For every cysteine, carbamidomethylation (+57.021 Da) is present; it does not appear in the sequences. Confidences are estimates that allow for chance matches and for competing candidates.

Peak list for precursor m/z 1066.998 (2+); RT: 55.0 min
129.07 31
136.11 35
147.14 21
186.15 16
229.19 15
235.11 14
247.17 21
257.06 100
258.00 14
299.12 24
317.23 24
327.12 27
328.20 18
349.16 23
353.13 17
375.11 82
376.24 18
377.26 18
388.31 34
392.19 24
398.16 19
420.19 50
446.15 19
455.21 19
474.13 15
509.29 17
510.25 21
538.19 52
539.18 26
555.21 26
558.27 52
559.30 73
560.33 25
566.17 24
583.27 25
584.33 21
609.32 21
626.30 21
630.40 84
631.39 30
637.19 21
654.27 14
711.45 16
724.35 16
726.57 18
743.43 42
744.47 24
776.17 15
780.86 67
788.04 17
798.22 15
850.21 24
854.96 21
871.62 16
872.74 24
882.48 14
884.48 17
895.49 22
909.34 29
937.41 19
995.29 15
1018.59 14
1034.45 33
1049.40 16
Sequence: AGQYYAGDGESYQIAGNAGLK (confidence 0.99)
Mods: none
Calculated mass: 2131.9811 Da
Explained intensity: 48%
Bond coverage: 14 of 20
Measured neutral mass: 2131.981 Da
Annotation:
* 257.06 = b3
* 630.40 = y7
* 559.30 = y6
* 420.19 = b4
* 743.43 = y8
* 136.11 = immonium Y
* 388.31 = y4
* 1034.45 = y10
* 129.07 = b2
* 631.39 = y7 isotope
* 555.21 = a5
* 583.27 = b5
* 560.33 = y6 isotope
* 392.19 = a4
* 744.47 = y8 isotope
* 317.23 = y3
* 299.12 = y3-H2O
* 566.17 = b5-NH3
* 637.19 = b6-NH3
* 626.30 = a6
* 147.14 = y1
* 871.62 = y9
* 711.45 = b7
* 229.19 = a3
* 995.29 = b10-NH3
* 654.27 = b6

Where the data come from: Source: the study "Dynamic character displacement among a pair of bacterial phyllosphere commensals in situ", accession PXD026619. Species in the dataset: Rhizobium sp. Leaf68 and Sphingomonas sp. Leaf257. The peptides come from proteins digested with trypsin. Setup: Orbitrap Fusion, HCD. Fragments were measured at unit resolution, so match them within 0.5 m/z.